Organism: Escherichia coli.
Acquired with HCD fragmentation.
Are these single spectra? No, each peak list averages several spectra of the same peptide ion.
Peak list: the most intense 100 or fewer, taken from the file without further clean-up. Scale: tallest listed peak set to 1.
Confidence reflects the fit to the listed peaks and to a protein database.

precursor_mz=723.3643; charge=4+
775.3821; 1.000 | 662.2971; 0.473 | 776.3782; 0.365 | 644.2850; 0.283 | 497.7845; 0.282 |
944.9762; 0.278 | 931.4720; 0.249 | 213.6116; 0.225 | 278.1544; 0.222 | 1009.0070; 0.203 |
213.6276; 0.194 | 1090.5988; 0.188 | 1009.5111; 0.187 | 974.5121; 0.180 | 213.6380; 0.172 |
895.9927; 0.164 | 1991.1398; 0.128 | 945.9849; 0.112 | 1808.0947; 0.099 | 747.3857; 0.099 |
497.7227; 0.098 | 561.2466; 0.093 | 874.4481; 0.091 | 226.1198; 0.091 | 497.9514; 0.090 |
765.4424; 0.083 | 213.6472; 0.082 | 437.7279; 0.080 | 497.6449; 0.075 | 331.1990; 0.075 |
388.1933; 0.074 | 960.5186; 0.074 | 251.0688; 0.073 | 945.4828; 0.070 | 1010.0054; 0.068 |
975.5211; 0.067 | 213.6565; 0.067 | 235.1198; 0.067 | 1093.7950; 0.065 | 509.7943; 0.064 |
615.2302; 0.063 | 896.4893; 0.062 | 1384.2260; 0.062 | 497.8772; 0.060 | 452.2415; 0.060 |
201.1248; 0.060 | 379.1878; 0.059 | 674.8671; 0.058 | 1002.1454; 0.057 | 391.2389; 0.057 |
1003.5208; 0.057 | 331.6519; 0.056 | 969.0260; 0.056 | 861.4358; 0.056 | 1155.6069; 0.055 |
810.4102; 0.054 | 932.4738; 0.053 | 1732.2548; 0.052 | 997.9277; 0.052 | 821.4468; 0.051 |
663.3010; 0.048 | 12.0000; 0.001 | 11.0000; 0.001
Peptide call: RDGTMTLVGAPATPH(+79.97)KSPEVFNLIMK
Confidence: 90%
Mods: phosphorylation on H15
Calculated monoisotopic mass: 2889.4282 Da
Matched intensity: 59%
From protein: Aldehyde reductase YahK (yahK, P75691)
Protein positions: 260-285
Peak assignments:
| m/z | ion |
|---|---|
| 226.1198 | int. GAP |
| 278.1544 | y2 |
| 331.6519 | b6++ |
| 379.1878 | b7-H2O++ |
| 388.1933 | b7++ |
| 391.2389 | y3 |
| 437.7279 | b8++ |
| 561.2466 | b5 |
| 644.2850 | b6-H2O |
| 662.2971 | b6 |
| 663.3010 | b6 M+1 |
| 747.3857 | a7 |
| 765.4424 | y6 |
| 775.3821 | b7 |
| 776.3782 | b7 M+1 |
| 810.4102 | y13++ |
| 874.4481 | b8 |
| 931.4720 | b9 |
| 932.4738 | b9 M+1 |
| 944.9762 | y16++ |
| 945.4828 | y16++ M+1 |
| 945.9849 | y16++ M+2 |
| 1009.0070 | y18++ |
| 1009.5111 | y18++ M+1 |
| 1010.0054 | y18++ M+2 |
| 1090.5988 | y9 |